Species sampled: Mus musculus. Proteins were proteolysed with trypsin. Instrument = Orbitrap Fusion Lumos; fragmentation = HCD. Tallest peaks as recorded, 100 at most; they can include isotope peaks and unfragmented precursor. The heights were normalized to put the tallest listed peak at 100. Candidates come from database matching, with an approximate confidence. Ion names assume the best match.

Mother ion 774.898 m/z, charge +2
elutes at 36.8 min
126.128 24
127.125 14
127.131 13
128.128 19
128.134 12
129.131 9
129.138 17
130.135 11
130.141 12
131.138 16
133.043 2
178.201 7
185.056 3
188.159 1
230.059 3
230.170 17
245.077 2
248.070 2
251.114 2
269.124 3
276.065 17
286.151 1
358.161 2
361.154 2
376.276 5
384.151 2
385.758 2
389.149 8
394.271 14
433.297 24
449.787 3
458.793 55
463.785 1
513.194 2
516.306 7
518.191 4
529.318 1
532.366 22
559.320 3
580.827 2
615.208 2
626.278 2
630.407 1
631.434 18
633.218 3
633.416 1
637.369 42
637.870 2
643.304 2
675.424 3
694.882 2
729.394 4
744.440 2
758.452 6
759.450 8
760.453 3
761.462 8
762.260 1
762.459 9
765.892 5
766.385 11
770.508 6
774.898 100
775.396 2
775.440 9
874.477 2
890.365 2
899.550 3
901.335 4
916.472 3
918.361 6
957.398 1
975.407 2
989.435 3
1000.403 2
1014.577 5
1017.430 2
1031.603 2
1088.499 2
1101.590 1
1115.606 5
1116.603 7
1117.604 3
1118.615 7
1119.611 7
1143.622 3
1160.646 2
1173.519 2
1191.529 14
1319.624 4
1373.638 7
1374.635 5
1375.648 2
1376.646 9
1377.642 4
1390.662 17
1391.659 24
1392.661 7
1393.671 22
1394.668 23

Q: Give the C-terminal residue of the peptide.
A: That is lysine (K).

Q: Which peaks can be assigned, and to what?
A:
376.276  y1+ +K(tmt)
433.297  y2+ +G
532.366  y3+ +V
631.434  y4+ +V
394.271  y5++ +R
458.793  y6++ +E
1031.603  y7+ +D
516.306  y7++
1160.646  y8+ +E
580.827  y8++
637.369  y9++ +L
694.882  y10++ +D
276.065  b2+ +C(cam)D
389.149  b3+ +L
518.191  b4+ +E
633.218  b5+ +D
762.260  b6+ +E
918.361  b7+ +R
1017.430  b8+ +V
1173.519  b10+ +VG
770.508  y5-NH3+
385.758  y5-NH3++
899.550  y6-NH3+
449.787  y6-H2O++
1014.577  y7-NH3+
1143.622  y8-NH3+
615.208  b5-H2O+
901.335  b7-NH3+
1000.403  b8-NH3+
133.043  a1+
248.070  a2+
361.154  a3+
890.365  a7+
989.435  a8+
765.892  p-H2O++
766.385  p-NH3++
774.898  p++
245.077  internal ED
286.151  internal ER
358.161  internal DLE
230.170  intact tag
126.128  reporter
127.125  reporter
127.131  reporter
128.128  reporter
128.134  reporter
129.131  reporter
129.138  reporter
130.135  reporter
130.141  reporter
131.138  reporter
637.870  y9++ M+1
775.396  p++ M+1

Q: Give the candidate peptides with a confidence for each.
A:
* C(cam)DLEDERVVGK(tmt) | very strong

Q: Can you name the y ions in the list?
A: y1, y2, y3, y4, y5, y6, y7, y8, y9 and y10.

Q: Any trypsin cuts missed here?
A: 1, namely after R7.